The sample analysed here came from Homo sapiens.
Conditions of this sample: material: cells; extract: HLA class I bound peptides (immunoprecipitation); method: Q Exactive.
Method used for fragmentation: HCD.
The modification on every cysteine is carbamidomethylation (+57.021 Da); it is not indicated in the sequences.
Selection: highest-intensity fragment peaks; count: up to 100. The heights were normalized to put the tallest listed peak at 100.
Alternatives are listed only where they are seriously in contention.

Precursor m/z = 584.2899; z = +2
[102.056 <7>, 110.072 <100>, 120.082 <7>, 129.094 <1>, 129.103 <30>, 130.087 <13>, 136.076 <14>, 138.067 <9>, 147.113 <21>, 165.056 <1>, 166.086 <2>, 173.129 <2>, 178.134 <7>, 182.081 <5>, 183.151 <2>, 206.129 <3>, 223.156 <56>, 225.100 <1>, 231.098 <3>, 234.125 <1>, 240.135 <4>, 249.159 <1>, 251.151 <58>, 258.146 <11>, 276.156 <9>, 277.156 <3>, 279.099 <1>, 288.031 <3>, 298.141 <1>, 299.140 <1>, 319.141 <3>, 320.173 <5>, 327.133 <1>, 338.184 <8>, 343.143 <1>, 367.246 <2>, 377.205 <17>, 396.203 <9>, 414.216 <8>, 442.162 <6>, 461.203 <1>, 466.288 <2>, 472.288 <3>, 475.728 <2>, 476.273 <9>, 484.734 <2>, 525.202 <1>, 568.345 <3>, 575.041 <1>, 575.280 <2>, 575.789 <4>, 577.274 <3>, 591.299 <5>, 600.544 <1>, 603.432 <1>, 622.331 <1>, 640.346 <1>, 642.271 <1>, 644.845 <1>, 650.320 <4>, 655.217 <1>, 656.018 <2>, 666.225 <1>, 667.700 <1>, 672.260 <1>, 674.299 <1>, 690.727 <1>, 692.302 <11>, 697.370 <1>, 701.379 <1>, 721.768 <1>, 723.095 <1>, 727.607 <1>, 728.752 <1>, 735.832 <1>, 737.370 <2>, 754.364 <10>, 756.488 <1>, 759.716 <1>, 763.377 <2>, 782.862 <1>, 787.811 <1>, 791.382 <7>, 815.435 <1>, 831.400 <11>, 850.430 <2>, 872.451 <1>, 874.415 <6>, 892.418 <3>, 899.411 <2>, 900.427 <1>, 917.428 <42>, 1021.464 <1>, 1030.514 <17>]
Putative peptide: HLYYN(+0.98)VTEK
Probability correct: 99%
Formula: C54H78N12O17 | Error: +3.8 ppm | Share of listed intensity explained: 78% | Protein: Prolyl 3-hydroxylase 1 (P3H1, Q32P28) | Position in protein: 536-544 | Measured neutral mass: 1166.565 Da
Fragment ions: E immonium 102.056 | H immonium 110.072 | y1-H2O 129.103 | y1-NH3 130.087 | Y immonium 136.076 | y1 147.113 | a2 223.156 | TE internal 231.098 | LY-CO internal 249.159 | b2 251.151 | y2-H2O 258.146 | y2 276.156 | LY internal 277.156 | YN(+0.98) internal 279.099 | YY-CO internal 299.140 | YY internal 327.133 | y3 377.205 | b3-H2O 396.203 | b3 414.216 | YYN(+0.98) internal 442.162 | y4 476.273 | prec-H2O^2+ 575.280 | b4 577.274 | y5 591.299 | b5-H2O 674.299 | b5 692.302 | y6 754.364 | a6 763.377 | b6 791.382 | b7-H2O 874.415 | b7 892.418 | y7-H2O 899.411 | y7 917.428 | b8 1021.464 | y8 1030.514